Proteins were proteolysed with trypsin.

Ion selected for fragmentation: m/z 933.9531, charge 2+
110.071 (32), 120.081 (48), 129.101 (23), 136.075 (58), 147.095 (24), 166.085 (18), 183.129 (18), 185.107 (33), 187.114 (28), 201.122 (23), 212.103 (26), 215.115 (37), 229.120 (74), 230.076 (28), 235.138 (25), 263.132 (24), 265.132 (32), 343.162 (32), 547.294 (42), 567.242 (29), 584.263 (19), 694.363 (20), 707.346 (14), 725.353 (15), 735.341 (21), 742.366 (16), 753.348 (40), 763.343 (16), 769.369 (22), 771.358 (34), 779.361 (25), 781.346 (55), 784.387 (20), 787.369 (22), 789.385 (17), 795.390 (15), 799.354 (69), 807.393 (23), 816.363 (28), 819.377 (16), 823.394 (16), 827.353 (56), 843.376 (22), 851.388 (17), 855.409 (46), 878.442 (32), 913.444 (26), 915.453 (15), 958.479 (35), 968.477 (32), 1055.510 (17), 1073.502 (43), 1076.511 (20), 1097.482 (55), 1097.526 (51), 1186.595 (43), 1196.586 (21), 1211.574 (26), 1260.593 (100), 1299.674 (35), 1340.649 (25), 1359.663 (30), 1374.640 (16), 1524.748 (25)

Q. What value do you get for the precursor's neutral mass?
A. Take the m/z, subtract 1.00728, multiply what remains by 2, and you get 1865.892 Da.

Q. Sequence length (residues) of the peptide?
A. Length: 16 residues.

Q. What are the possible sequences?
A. LDNPSGSLEFHLEYVF, 0.99

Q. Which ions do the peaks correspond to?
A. imm. H at 110.071 | imm. F at 120.081 | imm. Y at 136.075 | y1 at 166.085 | a2 at 201.122 | b2 at 229.120 | b3 at 343.162 | b6-NH3 at 567.242 | b6 at 584.263 | b8 at 784.387 | y6-H2O at 789.385 | y6 at 807.393 | b9 at 913.444 | y9 at 1196.586 | y11 at 1340.649 | y13 at 1524.748

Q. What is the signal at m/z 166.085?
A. The m/z 166.085 peak is y1, meaning the last residue (F), charge 1+.